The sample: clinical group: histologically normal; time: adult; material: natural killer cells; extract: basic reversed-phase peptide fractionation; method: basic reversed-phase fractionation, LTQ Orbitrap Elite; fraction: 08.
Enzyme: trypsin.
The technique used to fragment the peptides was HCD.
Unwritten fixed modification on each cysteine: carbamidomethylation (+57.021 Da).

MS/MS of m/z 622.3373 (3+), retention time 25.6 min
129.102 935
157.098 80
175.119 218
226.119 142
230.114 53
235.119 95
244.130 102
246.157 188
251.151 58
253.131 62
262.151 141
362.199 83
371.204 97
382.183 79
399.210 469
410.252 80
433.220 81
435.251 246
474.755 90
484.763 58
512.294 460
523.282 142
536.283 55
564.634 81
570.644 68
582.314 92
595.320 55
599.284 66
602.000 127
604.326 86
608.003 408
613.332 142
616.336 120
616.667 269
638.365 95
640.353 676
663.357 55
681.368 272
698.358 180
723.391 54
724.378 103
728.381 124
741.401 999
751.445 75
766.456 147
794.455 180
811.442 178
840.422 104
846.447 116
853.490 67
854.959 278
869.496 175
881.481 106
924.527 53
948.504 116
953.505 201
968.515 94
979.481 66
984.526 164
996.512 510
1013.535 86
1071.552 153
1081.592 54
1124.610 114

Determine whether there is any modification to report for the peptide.
Yes, it has carbamylation on the N-terminus.

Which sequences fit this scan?
(carb)-LPRPSSLSDKTQLHSR
Confidence in the match: very strong, 99%

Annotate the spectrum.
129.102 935 a1
157.098 80 b1
175.119 218 y1
226.119 142 ?
230.114 53 internal TQ
235.119 95 ?
244.130 102 internal DK
246.157 188 ?
251.151 58 internal LH
253.131 62 ?
262.151 141 y2
362.199 83 y6-H2O++
371.204 97 y6++
382.183 79 y3-NH3
399.210 469 y3
410.252 80 b3
433.220 81 ?
435.251 246 y7++
474.755 90 ?
484.763 58 ?
512.294 460 y4
523.282 142 ?
536.283 55 y9++
564.634 81 ?
570.644 68 ?
582.314 92 ?
595.320 55 ?
599.284 66 ?
602.000 127 ?
604.326 86 b11-H2O++
608.003 408 ?
613.332 142 b11++
616.336 120 prec-H2O+++
616.667 269 prec-NH3+++
638.365 95 internal PRPSSL
640.353 676 y5
663.357 55 b6-H2O
681.368 272 b6
698.358 180 ?
723.391 54 y6-H2O
724.378 103 y6-NH3
728.381 124 y13++
741.401 999 y6
751.445 75 ?
766.456 147 a7
794.455 180 b7
811.442 178 ?
840.422 104 ?
846.447 116 y15-NH3++
853.490 67 a8
854.959 278 y15++
869.496 175 y7
881.481 106 b8
924.527 53 ?
948.504 116 ?
953.505 201 ?
968.515 94 a9
979.481 66 b9-NH3
984.526 164 y8
996.512 510 b9
1013.535 86 ?
1071.552 153 y9
1081.592 54 ?
1124.610 114 b10

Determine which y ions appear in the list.
y1, y2, y3, y4, y5, y6, y7, y8, y9, y13 and y15.

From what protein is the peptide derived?
Fermitin family homolog 3 (FERMT3, Q86UX7), residues 213 to 228.

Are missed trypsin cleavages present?
Yes; the enzyme missed 1, after K10.